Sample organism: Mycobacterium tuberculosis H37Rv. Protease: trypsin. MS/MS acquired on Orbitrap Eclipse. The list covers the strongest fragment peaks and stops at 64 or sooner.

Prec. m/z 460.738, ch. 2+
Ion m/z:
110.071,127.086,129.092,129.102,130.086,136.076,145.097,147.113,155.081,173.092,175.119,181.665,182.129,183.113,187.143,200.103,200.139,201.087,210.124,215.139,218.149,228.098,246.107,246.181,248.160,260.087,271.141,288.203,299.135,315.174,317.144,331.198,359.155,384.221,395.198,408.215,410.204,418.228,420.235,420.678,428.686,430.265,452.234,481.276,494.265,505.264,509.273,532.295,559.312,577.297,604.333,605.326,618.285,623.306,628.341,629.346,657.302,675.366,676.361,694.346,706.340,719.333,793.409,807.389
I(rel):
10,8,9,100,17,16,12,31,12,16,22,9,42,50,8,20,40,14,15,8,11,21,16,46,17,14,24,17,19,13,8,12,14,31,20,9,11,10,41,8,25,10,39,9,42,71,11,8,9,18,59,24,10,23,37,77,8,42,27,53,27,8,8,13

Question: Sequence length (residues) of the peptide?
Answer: 10 residues long.

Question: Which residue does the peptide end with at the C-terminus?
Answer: K (lysine).

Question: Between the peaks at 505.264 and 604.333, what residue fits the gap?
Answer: Difference 99.069, in line with valine (V) (residue mass 99.068).

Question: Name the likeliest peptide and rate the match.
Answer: SGTAVSGDVK, probability 99%

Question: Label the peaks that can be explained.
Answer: 129.102 -> y1-H2O; 130.086 -> y1-NH3; 147.113 -> y1; 228.098 -> b3-H2O; 246.107 -> b3; 246.181 -> y2; 260.087 -> internal-SGD; 299.135 -> b4-H2O; 317.144 -> b4; 359.155 -> internal-VSGD; 408.215 -> y9-H2O++; 418.228 -> y4; 505.264 -> y5; 604.333 -> y6; 675.366 -> y7
Probably co-isolated: QVAEVM[Oxidation]TK (2+), giving 248.160 -> y2; 395.198 -> y3; 494.265 -> y4; 623.306 -> y5; 694.346 -> y6; 793.409 -> y7